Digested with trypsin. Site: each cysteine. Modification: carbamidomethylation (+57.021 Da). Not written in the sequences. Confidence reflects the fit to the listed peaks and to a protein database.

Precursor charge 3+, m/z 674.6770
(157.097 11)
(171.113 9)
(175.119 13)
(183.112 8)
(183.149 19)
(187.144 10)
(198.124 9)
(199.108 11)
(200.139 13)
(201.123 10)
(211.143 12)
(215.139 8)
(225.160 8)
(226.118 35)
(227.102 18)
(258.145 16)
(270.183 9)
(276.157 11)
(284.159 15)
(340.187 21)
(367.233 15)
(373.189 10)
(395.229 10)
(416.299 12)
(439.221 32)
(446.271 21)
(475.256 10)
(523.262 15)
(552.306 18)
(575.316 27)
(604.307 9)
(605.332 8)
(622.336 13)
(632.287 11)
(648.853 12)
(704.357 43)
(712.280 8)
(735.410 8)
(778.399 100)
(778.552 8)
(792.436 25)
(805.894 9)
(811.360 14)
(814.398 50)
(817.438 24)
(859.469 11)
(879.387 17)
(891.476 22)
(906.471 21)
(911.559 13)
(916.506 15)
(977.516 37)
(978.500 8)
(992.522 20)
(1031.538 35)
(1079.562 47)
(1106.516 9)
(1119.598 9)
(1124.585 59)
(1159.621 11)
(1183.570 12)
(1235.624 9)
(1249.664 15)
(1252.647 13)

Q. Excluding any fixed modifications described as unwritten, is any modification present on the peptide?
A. Yes, list cyclisation to pyroglutamate on the N-terminus.

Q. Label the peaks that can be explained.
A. y1 (175.119), y4 (446.271), y5 (575.316), y6 (704.357), y7 (817.438), y8 (916.506), y9 (1031.538), y10 (1159.621), y11^2 (648.853), y14^2 (814.398), b4 (395.229), b10 (1106.516), y14-NH3^2 (805.894), a4 (367.233)

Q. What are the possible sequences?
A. (pyro)-QGLISEDHKDVIEEALSR
P(correct): 0.99
Other contenders: none